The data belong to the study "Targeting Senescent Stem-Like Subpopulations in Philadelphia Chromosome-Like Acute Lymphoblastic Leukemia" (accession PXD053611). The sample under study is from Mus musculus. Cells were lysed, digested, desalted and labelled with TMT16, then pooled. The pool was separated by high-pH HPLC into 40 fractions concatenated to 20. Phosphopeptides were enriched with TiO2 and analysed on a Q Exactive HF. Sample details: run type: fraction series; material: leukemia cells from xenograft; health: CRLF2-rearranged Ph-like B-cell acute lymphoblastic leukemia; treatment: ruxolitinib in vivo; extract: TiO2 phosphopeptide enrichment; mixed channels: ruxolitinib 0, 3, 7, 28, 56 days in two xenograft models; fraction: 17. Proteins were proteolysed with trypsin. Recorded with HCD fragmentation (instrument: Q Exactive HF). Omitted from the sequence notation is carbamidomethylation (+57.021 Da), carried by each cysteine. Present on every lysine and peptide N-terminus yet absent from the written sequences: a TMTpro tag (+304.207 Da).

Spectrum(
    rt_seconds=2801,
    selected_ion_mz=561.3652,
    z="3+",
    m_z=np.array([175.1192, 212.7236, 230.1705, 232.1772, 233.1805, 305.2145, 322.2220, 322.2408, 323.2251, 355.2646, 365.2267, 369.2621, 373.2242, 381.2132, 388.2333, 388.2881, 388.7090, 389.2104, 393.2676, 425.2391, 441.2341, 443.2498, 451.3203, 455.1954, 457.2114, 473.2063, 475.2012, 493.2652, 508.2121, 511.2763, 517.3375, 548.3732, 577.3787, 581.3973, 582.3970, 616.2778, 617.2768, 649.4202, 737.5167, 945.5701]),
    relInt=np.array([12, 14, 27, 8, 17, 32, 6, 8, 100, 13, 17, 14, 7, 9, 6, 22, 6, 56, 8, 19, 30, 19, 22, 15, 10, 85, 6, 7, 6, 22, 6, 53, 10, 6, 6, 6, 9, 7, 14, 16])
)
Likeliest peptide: KPAGATPK (prob. 99%)
Mods: only the fixed ones
Mass error: +1.7 ppm
Matched intensity: 22%
Backbone bonds with an ion: 4 of 7
Measured neutral mass: 1681.074 Da
Order not fixed by the main ion series: P2-A5
Fragment ions: {"305.2145": "intact tag", "369.2621": "b1 2+", "451.3203": "y1", "517.3375": "b5 2+", "548.3732": "y2", "649.4202": "y3", "737.5167": "b1", "945.5701": "y7"}